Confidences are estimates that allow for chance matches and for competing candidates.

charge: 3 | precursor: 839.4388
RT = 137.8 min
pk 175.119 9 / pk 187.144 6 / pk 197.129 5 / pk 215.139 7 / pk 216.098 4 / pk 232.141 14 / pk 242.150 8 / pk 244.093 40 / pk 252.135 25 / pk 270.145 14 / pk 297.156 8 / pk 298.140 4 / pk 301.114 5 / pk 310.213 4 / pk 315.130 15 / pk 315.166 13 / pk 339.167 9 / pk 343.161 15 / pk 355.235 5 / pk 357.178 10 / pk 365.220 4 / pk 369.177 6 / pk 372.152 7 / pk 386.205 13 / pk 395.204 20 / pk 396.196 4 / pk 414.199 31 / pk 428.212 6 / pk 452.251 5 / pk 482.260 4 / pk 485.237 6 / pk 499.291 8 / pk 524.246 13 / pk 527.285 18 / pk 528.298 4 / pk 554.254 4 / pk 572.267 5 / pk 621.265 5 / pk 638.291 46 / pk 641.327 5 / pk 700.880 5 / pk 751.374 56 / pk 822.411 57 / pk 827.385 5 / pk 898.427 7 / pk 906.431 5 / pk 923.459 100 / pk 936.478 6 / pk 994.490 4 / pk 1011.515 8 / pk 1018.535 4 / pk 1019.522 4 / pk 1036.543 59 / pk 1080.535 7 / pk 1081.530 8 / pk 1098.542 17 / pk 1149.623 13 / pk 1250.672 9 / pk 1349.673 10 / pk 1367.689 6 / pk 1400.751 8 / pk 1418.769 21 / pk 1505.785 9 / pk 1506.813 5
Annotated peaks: 175.119 is y1, 232.141 is y2, 395.204 is y3, 524.246 is y4, 638.291 is y5, 751.374 is y6, 822.411 is y7, 923.459 is y8, 1036.543 is y9, 1149.623 is y10, 1250.672 is y11, 1418.769 is y13, 1505.785 is y14, 244.093 is b3, 343.161 is b4, 414.199 is b5, 527.285 is b6, 641.327 is b7, 827.385 is b9, 898.427 is b10, 1011.515 is b11, 1098.542 is b12, 1367.689 is b15, 621.265 is y5-17, 906.431 is y8-17, 1018.535 is y9-18, 1019.522 is y9-17, 1400.751 is y13-18, 700.880 is y13-18^2, 994.490 is b11-17, 1080.535 is b12-18, 1349.673 is b15-18, 216.098 is a3, 315.166 is a4, 386.205 is a5, 499.291 is a6, 187.144 is internal TI-28, 197.129 is internal TI-18, 215.139 is internal TI, 242.150 is internal AVA, 252.135 is internal PAT-18, 270.145 is internal PAT, 301.114 is internal NGE, 339.167 is internal LNE-18, 355.235 is internal AVAI, 357.178 is internal LNE, 372.152 is internal NGEA, 428.212 is internal ALNE, 1081.530 is b12-18 isotope
Putative peptide: GDAVAINGEALSPATILTALNEYGR - very strong
Precursor mass error: +1.1 ppm
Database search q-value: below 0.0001
Protein: Argininosuccinate synthase (argG, A1AZB7)
Residues: 232-256
Organism: Paracoccus denitrificans

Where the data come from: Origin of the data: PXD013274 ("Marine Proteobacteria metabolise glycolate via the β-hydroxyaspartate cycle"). Species: Paracoccus denitrificans PD1222. Sample conditions: strain: PD1222; material: cells; time: mid-exponential phase; extract: SDS lysate, tryptic peptides (SP3). Proteolysis: trypsin. Acquisition instrument: Q Exactive.